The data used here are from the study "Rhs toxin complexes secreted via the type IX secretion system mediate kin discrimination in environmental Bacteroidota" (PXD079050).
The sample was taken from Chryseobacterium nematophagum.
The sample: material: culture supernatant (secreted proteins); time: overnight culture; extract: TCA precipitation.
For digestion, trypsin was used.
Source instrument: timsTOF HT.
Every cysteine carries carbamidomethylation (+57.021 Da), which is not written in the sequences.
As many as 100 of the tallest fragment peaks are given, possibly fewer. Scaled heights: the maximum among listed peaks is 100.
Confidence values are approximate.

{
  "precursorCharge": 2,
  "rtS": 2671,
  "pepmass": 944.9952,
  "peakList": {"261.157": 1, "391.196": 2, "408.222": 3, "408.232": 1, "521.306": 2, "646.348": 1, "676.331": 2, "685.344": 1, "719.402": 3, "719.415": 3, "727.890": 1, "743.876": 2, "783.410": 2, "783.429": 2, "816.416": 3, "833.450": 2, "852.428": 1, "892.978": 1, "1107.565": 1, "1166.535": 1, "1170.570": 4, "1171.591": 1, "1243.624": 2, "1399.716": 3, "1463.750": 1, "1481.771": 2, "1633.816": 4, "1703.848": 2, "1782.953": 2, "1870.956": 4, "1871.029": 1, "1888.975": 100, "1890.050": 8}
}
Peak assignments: 261.157: y2 +NK | 408.222: y3 +F | 521.306: y4 +I | 719.402: y6 +PT | 833.450: y7 +N | 1243.624: y10 +HCI | 1399.716: y12 +GV | 743.876: y13^2 +S | 1633.816: y14 +F | 646.348: b7 | 783.410: b8 +H | 1170.570: b11 +CIN | 1481.771: b14 +PTI | 391.196: y3-NH3 | 816.416: y7-NH3 | 676.331: b13-NH3^2 | 1463.750: b14-H2O | 1888.975: p
Top candidate: ALAFSGVHCINPTIFNK - 0.99
Formula: C86H133N23O23S | Monoisotopic mass: 1887.9665 Da | Bond coverage: 10 of 16 | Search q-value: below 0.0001 | From protein: Nucleotidyltransferase family protein (D1631_02160, A0A3M7TCS5) | Location: 173-189 | Organism: Chryseobacterium nematophagum | Precursor neutral mass: 1887.976 Da